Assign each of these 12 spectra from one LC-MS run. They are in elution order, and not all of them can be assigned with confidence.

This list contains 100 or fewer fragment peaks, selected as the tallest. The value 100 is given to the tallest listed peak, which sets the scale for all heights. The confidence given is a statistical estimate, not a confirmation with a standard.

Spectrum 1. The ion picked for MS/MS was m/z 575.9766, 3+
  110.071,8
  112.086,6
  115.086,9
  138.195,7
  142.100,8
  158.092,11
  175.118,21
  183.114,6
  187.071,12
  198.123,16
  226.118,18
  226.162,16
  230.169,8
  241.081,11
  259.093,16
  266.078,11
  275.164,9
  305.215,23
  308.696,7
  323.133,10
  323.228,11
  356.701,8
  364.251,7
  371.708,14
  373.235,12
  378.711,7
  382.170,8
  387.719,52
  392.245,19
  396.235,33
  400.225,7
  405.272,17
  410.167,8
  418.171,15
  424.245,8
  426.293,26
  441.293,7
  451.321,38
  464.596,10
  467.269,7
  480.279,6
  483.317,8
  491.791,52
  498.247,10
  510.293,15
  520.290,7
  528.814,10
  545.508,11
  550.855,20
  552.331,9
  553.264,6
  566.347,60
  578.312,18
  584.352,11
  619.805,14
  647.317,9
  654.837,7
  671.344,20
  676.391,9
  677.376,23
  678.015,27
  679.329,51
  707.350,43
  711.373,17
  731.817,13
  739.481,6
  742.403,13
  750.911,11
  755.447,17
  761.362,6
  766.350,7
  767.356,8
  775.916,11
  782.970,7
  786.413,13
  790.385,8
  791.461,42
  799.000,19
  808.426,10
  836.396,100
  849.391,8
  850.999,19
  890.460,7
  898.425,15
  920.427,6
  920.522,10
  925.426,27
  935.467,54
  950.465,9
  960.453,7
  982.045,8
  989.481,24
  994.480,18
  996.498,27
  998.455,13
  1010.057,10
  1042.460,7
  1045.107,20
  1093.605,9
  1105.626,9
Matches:
* (tmtpro)-SEGEEVPQDK(tmtpro) 99%
PTMs: a TMTpro tag on the N-terminus and a TMTpro tag on K10; Calculated mass: 1724.9078 Da; Source protein: Apoptosis-inducing factor 1, mitochondrial (AIFM1, O95831); Measured neutral mass: 1724.908 Da
Interpreted peaks: [(836.396, "b5+"), (566.347, "y2+"), (935.467, "b6+"), (387.719, "y4-NH3++"), (707.350, "b4+"), (791.461, "y4+"), (451.321, "y1+"), (396.235, "y4++"), (677.376, "y3-NH3+"), (305.215, "whole tag"), (392.245, "b1+"), (578.312, "b3+"), (226.162, "y1++"), (510.293, "y6++"), (275.164, "y2-NH3++"), (676.391, "y3-H2O+"), (364.251, "a1+")]

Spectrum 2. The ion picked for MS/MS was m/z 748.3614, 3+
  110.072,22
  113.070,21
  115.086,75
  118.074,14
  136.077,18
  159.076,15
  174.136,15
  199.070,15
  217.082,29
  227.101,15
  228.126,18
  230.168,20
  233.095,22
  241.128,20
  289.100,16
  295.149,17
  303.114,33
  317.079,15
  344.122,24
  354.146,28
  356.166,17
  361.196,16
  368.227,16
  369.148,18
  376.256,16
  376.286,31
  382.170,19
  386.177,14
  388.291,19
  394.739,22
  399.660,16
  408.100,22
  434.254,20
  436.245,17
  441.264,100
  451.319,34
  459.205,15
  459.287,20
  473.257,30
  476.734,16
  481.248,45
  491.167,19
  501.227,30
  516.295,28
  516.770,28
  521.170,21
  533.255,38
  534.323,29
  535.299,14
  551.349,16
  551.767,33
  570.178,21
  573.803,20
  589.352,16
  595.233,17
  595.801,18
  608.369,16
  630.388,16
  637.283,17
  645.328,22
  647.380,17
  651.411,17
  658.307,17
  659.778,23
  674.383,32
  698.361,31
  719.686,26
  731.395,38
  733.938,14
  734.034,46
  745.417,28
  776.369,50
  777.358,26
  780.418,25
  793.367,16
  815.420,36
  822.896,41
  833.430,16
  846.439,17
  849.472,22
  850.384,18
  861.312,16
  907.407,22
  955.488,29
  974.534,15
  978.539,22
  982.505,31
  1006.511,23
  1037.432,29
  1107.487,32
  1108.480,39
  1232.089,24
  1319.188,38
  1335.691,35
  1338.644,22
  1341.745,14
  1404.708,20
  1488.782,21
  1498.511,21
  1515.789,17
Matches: no reliable match
Measured neutral mass: 2242.062 Da

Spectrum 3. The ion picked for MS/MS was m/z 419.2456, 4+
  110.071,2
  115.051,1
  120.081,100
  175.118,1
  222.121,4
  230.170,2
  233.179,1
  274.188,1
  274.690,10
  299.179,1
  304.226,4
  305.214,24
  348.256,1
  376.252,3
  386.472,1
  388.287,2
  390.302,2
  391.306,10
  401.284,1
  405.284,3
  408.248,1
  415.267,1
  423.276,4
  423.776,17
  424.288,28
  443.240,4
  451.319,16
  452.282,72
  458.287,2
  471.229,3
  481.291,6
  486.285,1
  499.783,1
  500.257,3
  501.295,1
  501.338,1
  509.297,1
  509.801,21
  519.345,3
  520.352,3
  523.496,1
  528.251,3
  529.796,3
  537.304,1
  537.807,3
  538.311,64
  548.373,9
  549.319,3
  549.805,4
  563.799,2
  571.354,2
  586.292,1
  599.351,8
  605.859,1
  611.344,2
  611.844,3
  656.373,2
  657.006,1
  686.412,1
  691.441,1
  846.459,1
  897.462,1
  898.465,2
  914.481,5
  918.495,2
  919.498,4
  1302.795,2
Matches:
* (tmtpro)-FFGGDR(me)GAPK(tmtpro) 85%
* something unlisted 15%
PTMs: a TMTpro tag on the N-terminus, methylation on R6 and a TMTpro tag on K10; Calculated mass: 1672.9546 Da; Source protein: Myelin basic protein (MBP, P02686); Measured neutral mass: 1672.953 Da
Interpreted peaks: [(120.081, "Imm-F"), (452.282, "b1+"), (538.311, "y8++"), (424.288, "a1+"), (305.214, "whole tag"), (509.801, "y7++"), (423.776, "y5++"), (451.319, "y1+"), (274.690, "y2++"), (548.373, "y2+"), (599.351, "b2+"), (481.291, "y6++"), (611.844, "y9++"), (529.796, "y8-NH3++"), (563.799, "b8++"), (571.354, "a2+"), (656.373, "b3+"), (415.267, "y5-NH3++"), (115.051, "internal-GG")]

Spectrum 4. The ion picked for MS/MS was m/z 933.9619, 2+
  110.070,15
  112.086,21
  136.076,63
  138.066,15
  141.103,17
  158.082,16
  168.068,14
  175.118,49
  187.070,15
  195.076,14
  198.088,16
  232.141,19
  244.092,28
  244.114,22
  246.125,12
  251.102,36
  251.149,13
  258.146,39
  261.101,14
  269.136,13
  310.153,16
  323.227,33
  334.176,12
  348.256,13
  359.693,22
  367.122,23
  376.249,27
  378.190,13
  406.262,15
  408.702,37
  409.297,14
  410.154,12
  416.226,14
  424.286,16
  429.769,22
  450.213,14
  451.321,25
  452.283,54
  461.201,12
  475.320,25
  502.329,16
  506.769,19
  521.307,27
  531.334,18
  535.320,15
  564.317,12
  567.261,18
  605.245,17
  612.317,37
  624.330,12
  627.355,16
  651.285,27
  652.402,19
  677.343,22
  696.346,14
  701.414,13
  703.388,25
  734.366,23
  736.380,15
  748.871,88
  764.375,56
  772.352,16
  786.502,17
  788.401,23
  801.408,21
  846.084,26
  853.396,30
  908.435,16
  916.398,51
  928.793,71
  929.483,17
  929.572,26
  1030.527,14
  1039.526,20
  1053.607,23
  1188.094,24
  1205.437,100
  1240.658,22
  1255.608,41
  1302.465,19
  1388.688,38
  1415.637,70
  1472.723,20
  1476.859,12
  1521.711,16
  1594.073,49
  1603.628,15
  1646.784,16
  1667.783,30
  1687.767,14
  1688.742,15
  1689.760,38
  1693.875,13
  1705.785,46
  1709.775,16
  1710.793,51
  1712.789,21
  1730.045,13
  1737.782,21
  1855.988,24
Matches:
* (tmtpro)-FC(cam)FGITSVC(cam)QSTR 75%
* something unlisted 25%
Measured neutral mass: 1865.909 Da
Interpreted peaks: [(1415.637, "y12+"), (452.283, "b1+"), (175.118, "y1+"), (1255.608, "y11+"), (612.317, "b2+"), (651.285, "y5+"), (112.086, "Imm-R-NH3"), (929.483, "b5+"), (424.286, "a1+"), (1030.527, "b6+"), (461.201, "y8-NH3++")]

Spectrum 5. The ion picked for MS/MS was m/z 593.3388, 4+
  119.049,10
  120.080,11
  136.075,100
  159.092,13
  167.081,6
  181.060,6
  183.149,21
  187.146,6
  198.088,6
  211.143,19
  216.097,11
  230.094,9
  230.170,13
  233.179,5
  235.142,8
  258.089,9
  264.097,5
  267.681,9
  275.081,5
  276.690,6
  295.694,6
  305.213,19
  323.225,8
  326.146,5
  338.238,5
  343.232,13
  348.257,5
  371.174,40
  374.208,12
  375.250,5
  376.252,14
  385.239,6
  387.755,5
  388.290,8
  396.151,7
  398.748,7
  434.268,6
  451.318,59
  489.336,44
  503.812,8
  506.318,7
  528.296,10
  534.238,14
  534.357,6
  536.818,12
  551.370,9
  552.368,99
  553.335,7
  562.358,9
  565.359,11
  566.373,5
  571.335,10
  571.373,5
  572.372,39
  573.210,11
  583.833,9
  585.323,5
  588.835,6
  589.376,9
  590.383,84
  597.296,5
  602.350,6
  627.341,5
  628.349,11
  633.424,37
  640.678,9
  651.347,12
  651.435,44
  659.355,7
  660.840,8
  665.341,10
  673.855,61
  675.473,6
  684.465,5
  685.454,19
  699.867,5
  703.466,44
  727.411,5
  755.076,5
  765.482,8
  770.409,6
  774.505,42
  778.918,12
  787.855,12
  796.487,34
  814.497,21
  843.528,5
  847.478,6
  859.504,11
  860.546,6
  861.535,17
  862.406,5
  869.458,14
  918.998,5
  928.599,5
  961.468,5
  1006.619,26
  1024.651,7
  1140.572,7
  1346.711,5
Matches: no peptide assigned
Measured neutral mass: 2369.326 Da

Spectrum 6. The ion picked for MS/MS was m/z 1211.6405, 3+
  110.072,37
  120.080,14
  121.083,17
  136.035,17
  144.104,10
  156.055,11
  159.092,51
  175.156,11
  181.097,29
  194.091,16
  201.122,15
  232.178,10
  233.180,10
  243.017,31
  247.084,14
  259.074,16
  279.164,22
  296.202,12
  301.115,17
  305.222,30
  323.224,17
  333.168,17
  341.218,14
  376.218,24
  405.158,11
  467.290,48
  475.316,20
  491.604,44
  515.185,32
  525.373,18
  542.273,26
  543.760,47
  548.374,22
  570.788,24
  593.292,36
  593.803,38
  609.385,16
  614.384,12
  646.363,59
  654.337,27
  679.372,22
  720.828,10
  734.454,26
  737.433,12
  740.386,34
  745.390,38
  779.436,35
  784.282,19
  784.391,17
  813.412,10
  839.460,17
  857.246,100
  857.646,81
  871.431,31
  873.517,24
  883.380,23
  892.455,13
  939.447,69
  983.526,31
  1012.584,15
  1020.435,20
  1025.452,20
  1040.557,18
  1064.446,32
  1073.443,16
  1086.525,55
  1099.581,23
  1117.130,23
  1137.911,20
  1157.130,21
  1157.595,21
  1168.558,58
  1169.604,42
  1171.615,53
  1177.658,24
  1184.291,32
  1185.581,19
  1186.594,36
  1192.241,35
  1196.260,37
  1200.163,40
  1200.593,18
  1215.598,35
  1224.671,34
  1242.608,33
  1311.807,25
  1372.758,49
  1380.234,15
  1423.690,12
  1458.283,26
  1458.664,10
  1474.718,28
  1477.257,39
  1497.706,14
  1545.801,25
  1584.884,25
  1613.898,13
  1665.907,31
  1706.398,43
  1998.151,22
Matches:
* (tmtpro)-GYENGNFVGPTIISNVK(tmtpro)PNM(ox)TC(cam)YK(tmtpro) selected as M+1 85%
* something unlisted 15%
PTMs: a TMTpro tag on the N-terminus, a TMTpro tag on K17, oxidation on M20, carbamidomethylation on C22 and a TMTpro tag on K24; Calculated mass: 3630.8996 Da; Source protein: Methylmalonate-semialdehyde/malonate-semialdehyde dehydrogenase [acylating], mitochondrial (ALDH6A1, Q02252); Measured neutral mass: 3631.900 Da (M+1 peak)
Interpreted peaks: [(939.447, "b6+"), (1168.558, "b8-NH3+"), (1086.525, "b7+"), (1200.163, "b17++"), (1186.594, "b8+ isotope"), (1215.598, "y7-H2O+"), (1242.608, "b9+"), (983.526, "y11++"), (1665.907, "y8+"), (654.337, "b3+"), (1545.801, "y22-NH3++"), (1157.595, "a8+"), (1185.581, "b8+"), (120.080, "Imm-F"), (1423.690, "b11-NH3+"), (614.384, "y2+")]

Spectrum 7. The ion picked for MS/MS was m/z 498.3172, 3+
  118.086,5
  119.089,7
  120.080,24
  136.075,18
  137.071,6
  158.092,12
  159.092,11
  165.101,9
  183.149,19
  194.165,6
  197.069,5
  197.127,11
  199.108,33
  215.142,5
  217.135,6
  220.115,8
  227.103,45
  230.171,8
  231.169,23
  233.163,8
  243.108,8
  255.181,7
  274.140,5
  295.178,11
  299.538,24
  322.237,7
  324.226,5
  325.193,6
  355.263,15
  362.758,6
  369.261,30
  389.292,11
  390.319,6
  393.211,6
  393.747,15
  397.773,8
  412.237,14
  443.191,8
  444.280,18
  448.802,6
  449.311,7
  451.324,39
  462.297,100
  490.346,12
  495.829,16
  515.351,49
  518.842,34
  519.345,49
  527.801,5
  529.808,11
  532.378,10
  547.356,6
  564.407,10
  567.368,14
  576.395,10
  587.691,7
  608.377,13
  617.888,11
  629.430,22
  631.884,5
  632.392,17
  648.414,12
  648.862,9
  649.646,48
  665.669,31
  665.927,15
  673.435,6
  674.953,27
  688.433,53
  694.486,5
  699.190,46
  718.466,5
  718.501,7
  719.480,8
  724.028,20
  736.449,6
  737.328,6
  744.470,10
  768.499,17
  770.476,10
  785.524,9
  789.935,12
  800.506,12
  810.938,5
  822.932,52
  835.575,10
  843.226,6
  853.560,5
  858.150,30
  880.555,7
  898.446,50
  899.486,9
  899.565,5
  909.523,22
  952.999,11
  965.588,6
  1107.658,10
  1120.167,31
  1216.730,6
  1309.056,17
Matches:
* (tmtpro)-K(tmtpro)WLPELV 95%
PTMs: a TMTpro tag on the N-terminus and a TMTpro tag on K1; Calculated mass: 1491.9310 Da; Source protein: Methylmalonate-semialdehyde/malonate-semialdehyde dehydrogenase [acylating], mitochondrial (ALDH6A1, Q02252); Measured neutral mass: 1491.930 Da
Interpreted peaks: [(462.297, "b2++"), (688.433, "b6++"), (518.842, "b3++"), (369.261, "b1++"), (231.169, "y2+"), (567.368, "b4++"), (159.092, "Imm-W"), (631.884, "b5++"), (118.086, "y1+")]

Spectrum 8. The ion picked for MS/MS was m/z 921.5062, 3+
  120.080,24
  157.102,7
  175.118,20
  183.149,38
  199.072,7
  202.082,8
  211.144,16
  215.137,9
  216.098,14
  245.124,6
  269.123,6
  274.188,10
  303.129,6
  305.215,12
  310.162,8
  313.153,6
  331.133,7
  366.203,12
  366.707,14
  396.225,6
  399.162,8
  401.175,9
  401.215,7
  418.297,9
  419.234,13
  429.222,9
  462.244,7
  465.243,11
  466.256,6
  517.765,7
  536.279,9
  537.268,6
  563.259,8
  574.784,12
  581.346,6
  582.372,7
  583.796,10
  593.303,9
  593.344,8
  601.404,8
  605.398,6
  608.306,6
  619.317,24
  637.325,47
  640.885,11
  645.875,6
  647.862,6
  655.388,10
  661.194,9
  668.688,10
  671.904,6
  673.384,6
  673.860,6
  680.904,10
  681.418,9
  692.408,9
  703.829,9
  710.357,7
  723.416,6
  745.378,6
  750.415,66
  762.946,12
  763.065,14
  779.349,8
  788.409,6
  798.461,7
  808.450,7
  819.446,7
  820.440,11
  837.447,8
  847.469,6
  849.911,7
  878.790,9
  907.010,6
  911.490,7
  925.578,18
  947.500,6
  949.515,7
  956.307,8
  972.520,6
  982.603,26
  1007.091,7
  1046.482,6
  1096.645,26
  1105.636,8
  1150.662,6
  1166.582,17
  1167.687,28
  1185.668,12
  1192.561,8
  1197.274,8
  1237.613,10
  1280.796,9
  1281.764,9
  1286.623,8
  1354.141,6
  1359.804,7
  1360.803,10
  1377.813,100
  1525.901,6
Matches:
* (tmtpro)-C(cam)ATLSQSGGAFPIANGPNLTLLVR selected as M+1 99%
PTMs: a TMTpro tag on the N-terminus and carbamidomethylation on C1; Calculated mass: 2760.4917 Da; Source protein: Ubiquitin-protein ligase E3C (UBE3C, Q15386); Measured neutral mass: 2761.497 Da (M+1 peak)
Interpreted peaks: [(1377.813, "y13+"), (750.415, "b4+"), (637.325, "b3+"), (183.149, "internal-PI-CO"), (1167.687, "y11+"), (982.603, "y9+"), (1096.645, "y10+"), (619.317, "b3-H2O+"), (120.080, "Imm-F"), (175.118, "y1+"), (925.578, "y8+"), (1166.582, "b9+"), (211.144, "internal-PI"), (216.098, "internal-SQ"), (305.215, "whole tag"), (762.946, "y14++"), (640.885, "y12++"), (465.243, "b1+"), (274.188, "y2+"), (680.904, "y13-NH3++"), (1360.803, "y13-NH3+"), (1237.613, "b10+"), (215.137, "internal-TL"), (536.279, "b2+"), (601.404, "y5+"), (837.447, "b5+"), (202.082, "internal-SGG"), (798.461, "y15++"), (819.446, "b5-H2O+"), (1359.804, "y13-H2O+"), (1150.662, "y11-NH3+"), (269.123, "internal-NGP"), (947.500, "b6-H2O+"), (396.225, "internal-PIAN"), (303.129, "internal-SQS")]

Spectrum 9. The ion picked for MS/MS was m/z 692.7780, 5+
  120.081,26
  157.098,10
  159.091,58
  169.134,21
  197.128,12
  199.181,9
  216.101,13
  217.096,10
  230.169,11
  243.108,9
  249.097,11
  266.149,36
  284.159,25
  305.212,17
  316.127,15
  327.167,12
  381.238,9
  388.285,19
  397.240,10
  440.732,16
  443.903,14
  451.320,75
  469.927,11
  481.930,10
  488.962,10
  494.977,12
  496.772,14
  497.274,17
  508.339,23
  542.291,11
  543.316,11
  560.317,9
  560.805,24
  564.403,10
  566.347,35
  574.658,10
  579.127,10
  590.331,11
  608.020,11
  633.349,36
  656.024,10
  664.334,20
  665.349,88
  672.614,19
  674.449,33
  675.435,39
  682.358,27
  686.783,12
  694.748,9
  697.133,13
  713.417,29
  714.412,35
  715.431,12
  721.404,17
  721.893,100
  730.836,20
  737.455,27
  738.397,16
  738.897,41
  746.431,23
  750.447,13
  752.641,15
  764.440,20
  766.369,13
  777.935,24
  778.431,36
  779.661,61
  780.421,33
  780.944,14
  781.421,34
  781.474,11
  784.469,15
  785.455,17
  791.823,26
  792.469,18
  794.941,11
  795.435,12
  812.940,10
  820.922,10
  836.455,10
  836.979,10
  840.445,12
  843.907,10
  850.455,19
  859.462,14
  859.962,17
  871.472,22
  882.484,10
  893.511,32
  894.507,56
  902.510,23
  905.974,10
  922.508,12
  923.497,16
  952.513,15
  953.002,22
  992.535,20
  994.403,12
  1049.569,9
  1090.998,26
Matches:
* (tmtpro)-SM(ox)GGK(tmtpro)EDLIWELLNQAQEHFGK(tmtpro) selected as M+1 99%
PTMs: a TMTpro tag on the N-terminus, oxidation on M2, a TMTpro tag on K5 and a TMTpro tag on K22; Calculated mass: 3457.8486 Da; Source protein: Serotransferrin (TF, P02787); Measured neutral mass: 3458.854 Da (M+1 peak)
Interpreted peaks: [(721.893, "b8++"), (665.349, "b7++"), (451.320, "y1+"), (159.091, "Imm-W"), (738.897, "y10++ isotope"), (778.431, "b9++"), (120.081, "Imm-F"), (560.805, "y7++"), (508.339, "y2+"), (871.472, "b10++"), (992.535, "b12++"), (850.455, "y12-H2O++"), (792.469, "y4+"), (859.962, "y12++ isotope"), (305.212, "whole tag"), (738.397, "y10++"), (859.462, "y12++"), (543.316, "b5++"), (794.941, "y11++"), (1049.569, "y6+")]

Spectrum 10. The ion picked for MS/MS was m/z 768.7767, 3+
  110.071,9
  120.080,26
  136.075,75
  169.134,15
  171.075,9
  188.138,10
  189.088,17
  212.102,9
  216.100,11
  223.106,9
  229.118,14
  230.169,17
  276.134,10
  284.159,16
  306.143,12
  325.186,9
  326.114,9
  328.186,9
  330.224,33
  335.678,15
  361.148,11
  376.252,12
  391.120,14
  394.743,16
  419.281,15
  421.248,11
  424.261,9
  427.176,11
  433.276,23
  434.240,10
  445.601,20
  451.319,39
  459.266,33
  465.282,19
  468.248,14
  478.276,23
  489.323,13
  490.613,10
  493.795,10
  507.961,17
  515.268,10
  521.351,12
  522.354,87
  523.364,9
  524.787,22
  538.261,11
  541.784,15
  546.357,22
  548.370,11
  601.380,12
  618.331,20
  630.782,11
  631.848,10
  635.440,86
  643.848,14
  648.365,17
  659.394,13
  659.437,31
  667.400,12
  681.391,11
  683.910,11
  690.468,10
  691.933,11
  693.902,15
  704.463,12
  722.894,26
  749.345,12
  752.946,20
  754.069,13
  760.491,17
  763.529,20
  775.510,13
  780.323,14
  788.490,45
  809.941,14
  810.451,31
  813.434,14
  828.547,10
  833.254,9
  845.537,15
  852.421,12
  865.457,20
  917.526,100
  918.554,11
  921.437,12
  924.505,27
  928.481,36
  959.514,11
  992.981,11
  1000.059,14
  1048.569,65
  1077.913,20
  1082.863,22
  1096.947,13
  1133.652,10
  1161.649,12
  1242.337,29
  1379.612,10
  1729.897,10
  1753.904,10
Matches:
* (tmtpro)-QLLEEMLTSYRLAK(tmtpro) selected as M+1 90%
PTMs: a TMTpro tag on the N-terminus and a TMTpro tag on K14; Calculated mass: 2302.3216 Da; Source protein: Protein phosphatase 1B (PPM1B, O75688); Measured neutral mass: 2303.308 Da (M+1 peak)
Interpreted peaks: [(917.526, "b5+"), (522.354, "y2+"), (635.440, "y3+"), (136.075, "Imm-Y"), (1048.569, "b6+"), (788.490, "b4+"), (451.319, "y1+"), (659.437, "b3+"), (433.276, "b1+"), (546.357, "b2+"), (760.491, "a4+"), (693.902, "y9++"), (1161.649, "b7+"), (1133.652, "a7+")]

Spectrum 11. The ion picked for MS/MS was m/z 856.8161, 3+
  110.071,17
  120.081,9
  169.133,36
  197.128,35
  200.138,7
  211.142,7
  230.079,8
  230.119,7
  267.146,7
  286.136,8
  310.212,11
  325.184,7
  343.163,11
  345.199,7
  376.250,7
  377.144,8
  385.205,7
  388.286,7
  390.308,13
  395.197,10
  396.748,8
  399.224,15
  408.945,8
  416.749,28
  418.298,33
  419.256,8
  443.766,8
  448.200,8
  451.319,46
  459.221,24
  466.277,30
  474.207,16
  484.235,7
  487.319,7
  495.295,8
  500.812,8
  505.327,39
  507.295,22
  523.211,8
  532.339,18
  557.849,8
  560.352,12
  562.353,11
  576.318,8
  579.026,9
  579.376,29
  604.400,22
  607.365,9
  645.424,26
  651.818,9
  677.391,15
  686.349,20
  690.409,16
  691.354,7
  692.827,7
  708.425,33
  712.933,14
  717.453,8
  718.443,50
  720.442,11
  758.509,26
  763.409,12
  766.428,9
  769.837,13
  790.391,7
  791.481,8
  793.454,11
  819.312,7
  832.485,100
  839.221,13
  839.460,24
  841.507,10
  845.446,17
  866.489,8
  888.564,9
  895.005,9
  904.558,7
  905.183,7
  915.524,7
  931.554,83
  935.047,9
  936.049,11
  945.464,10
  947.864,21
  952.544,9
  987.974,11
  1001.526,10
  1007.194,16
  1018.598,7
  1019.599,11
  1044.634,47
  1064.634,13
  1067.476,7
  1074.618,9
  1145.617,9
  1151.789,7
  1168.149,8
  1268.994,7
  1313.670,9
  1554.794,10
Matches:
* (tmtpro)-ISVNNVLPVFDNLMQ(deam)QK(tmtpro) 98%
PTMs: a TMTpro tag on the N-terminus, deamidation on Q15 and a TMTpro tag on K17; Calculated mass: 2567.4278 Da; Source protein: Cathepsin D (CTSD, P07339); Measured neutral mass: 2567.426 Da
Interpreted peaks: [(832.485, "b5+"), (931.554, "b6+"), (718.443, "b4+"), (1044.634, "b7+"), (451.319, "y1+"), (505.327, "b2+"), (708.425, "y3+"), (418.298, "b1+"), (579.376, "y2+"), (459.221, "internal-PVFD"), (839.460, "y4+"), (604.400, "b3+"), (686.349, "internal-PVFDNL"), (690.409, "y3-H2O+"), (390.308, "a1+"), (562.353, "y2-NH3+"), (343.163, "internal-DNL"), (310.212, "internal-VLP"), (952.544, "y5+"), (120.081, "Imm-F"), (377.144, "internal-FDN"), (487.319, "b2-H2O+")]

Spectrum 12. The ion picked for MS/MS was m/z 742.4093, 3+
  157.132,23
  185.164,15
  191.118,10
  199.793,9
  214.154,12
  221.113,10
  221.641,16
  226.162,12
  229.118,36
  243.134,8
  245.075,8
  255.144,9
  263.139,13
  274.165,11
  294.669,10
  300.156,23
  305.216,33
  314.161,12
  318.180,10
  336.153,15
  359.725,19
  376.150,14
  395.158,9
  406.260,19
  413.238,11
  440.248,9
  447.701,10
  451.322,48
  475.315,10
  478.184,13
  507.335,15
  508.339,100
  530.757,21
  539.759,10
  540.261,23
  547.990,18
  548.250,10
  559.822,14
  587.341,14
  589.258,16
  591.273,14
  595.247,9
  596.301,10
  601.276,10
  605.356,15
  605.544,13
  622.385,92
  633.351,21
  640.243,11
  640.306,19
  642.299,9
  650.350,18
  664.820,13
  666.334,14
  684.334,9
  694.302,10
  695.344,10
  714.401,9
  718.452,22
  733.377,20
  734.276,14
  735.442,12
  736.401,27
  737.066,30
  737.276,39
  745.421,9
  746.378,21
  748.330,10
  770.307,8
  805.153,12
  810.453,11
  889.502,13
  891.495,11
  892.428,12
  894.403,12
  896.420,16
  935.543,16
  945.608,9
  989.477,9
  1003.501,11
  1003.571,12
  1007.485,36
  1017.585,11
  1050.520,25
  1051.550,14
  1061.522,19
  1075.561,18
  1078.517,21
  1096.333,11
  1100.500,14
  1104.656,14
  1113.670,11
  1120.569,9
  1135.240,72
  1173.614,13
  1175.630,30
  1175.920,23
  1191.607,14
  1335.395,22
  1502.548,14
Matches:
* GPGTSFEFALAIVEALNGK(tmtpro) 90%
PTMs: a TMTpro tag on K19; Calculated mass: 2224.2064 Da; Source protein: Parkinson disease protein 7 (PARK7, Q99497); Measured neutral mass: 2224.206 Da
Interpreted peaks: [(508.339, "y2+"), (622.385, "y3+"), (451.322, "y1+"), (1007.485, "b10+"), (305.216, "whole tag"), (736.401, "precursor-H2O+++"), (300.156, "internal-VEA"), (718.452, "y4-NH3+"), (1078.517, "b11+"), (359.725, "y4-NH3++"), (935.543, "y6+"), (605.356, "y3-NH3+"), (1191.607, "b12+"), (1173.614, "b12-H2O+"), (226.162, "y1++"), (894.403, "b9+"), (1017.585, "y7-NH3+"), (413.238, "internal-AIVE"), (989.477, "b10-H2O+")]

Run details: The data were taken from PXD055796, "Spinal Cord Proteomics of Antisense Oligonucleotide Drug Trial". The sample originates from Homo sapiens. Urea lysis, LysC/trypsin digestion, HLB desalting, TMT labelling with a pooled internal standard per batch, high-pH reversed-phase offline fractionation, nano C18 180-min gradient, data-dependent HCD MS/MS on Orbitrap Astral. Conditions of this sample: run type: fraction series; material: spinal cord tissue; extract: high-pH reversed-phase peptide fraction; fraction: 24. Protease for the digest: trypsin. Instrument = Orbitrap Astral; fragmentation = HCD.